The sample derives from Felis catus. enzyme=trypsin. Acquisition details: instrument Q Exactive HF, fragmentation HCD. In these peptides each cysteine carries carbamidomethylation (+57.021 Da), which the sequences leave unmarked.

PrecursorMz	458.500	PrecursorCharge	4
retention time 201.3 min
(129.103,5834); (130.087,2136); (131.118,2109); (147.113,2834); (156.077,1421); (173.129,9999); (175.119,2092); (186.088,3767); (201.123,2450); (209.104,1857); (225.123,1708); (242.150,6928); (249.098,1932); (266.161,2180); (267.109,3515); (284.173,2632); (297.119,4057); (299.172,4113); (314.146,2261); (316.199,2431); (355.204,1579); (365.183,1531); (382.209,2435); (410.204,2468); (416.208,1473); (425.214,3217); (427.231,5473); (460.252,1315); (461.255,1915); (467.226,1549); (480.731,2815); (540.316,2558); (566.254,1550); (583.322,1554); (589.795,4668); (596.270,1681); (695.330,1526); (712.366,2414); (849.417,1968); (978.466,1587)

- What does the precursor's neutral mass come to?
  By the relation M = (m/z − 1.00728) × 4, M is 1829.971 Da.

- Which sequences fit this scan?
  LQGQLLSIEHEVEAHK
Confidence: 0.99

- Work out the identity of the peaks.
  int(LS-CO): 173.13
b2+: 242.15
y1-H2O+: 129.10
b4+: 427.23
y10++: 589.80
b3+: 299.17
int(QG): 186.09
int(EH): 267.11
y7++: 425.21
y1+: 147.11
y8-H2O++: 480.73
y2+: 284.17
b5+: 540.32
b4-NH3+: 410.20
int(LS): 201.12
y6+: 712.37
int(QGQ): 314.15
y2-H2O+: 266.16
y1-NH3+: 130.09
y7+: 849.42
int(EH-H2O): 249.10
int(AH): 209.10
b2-NH3+: 225.12
y8+: 978.47
y5+: 583.32
y4-NH3+: 467.23
y7-H2O++: 416.21

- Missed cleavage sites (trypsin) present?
  None were missed.

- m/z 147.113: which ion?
  m/z 147.113 is labelled y1+, which refers to the last residue (K), charge 1+.